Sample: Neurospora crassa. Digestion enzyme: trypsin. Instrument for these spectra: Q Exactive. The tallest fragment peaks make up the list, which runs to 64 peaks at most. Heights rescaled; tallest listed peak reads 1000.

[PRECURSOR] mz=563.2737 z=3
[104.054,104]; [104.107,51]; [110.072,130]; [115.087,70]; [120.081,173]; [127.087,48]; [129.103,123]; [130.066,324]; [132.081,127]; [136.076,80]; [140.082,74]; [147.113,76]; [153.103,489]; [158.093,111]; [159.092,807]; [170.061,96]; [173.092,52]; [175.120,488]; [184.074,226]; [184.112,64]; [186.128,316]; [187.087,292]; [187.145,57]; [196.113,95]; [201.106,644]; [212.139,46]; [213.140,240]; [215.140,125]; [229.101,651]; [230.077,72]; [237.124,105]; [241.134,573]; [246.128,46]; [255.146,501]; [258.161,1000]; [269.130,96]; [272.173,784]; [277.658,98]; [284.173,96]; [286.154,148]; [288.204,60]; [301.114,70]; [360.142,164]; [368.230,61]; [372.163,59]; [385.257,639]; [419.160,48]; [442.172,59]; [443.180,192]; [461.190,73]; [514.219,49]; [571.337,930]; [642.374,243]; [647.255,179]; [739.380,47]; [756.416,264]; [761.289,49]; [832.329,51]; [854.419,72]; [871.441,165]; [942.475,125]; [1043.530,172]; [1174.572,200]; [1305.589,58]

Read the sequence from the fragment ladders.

The 3+ precursor ion, m/z 563.2737, has neutral mass 1686.799 Da.

Starting from water plus a proton (19.018), the y series reads from the C-terminus:
y1 175.120: +156.102 = R
y2 272.173: +97.053 = P
y3 385.257: +113.084 = L/I
y4 571.337: +186.080 = W
y5 642.374: +71.037 = A
y6 756.416: +114.042 = N
y7 871.441: +115.025 = D
y8 942.475: +71.034 = A
y9 1043.530: +101.055 = T
y10 1174.572: +131.042 = M
Gap from the last y ion to MH+: 513.23 = unidentified residues

These singly charged ions give only part of the sequence: [513.23]MTADNAWLPR. L is written for L/I.

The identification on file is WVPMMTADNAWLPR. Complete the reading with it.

513.23 Da is WVPM, whose residues add up to 513.241.
Total: 1686.801 Da calculated, 1686.799 Da from the precursor.

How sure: 99%
Peak identities: [(104.05, "imm M"), (158.09, "y1-17"), (159.09, "imm W"), (173.09, "int. TA"), (175.12, "y1"), (201.11, "int. PM-28"), (229.10, "int. PM"), (230.08, "int. DN"), (255.15, "y2-17"), (258.16, "a2"), (272.17, "y2"), (277.66, "y4-17^2+"), (286.15, "b2"), (301.11, "int. ADN"), (360.14, "int. PMM"), (368.23, "y3-17"), (385.26, "y3"), (419.16, "int. MTAD"), (461.19, "int. PMMT"), (571.34, "y4"), (642.37, "y5"), (647.26, "int. PMMTAD"), (756.42, "y6"), (854.42, "y7-17"), (871.44, "y7"), (942.48, "y8"), (1043.53, "y9"), (1174.57, "y10")]